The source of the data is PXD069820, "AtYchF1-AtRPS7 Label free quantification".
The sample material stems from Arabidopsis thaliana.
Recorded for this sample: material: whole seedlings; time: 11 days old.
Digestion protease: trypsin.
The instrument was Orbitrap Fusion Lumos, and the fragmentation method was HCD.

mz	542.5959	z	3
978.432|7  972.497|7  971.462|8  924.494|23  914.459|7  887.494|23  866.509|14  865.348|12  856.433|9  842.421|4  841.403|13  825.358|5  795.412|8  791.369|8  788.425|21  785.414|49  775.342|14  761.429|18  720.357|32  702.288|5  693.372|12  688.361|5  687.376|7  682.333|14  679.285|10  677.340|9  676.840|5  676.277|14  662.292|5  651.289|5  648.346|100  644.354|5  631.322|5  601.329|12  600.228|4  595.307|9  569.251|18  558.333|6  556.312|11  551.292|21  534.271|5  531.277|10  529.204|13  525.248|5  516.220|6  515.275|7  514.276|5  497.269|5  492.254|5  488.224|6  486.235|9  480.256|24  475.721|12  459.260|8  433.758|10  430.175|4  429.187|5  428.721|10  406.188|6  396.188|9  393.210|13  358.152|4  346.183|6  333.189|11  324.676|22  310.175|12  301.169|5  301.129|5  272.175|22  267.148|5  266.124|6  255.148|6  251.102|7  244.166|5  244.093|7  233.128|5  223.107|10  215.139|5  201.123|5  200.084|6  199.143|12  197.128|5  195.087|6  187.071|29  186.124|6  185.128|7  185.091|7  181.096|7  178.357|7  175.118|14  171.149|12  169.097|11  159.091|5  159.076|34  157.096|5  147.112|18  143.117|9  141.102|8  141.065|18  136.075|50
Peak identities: immonium Y = 136.08, a2 = 159.08, y1 = 175.12, b2 = 187.07, int(AGH) = 266.12, y5-H2O 2+ = 267.15, y6 2+ = 324.68, y3 = 333.19, int(GHY) = 358.15, int(YAGH) = 429.19, y4 = 480.26, y9 2+ = 531.28, y5-NH3 = 534.27, y5 = 551.29, y11 2+ = 595.31, y6-NH3 = 631.32, y6 = 648.35, y12 2+ = 676.84, b7 = 702.29, y13 2+ = 720.36, y7 = 761.43, b8 = 865.35, y8 = 924.49, b9 = 978.43
What it could be:
* GESYAGHYIPAFASR: 99%
Molecular formula: C74H104N20O22
Matched intensity: 39%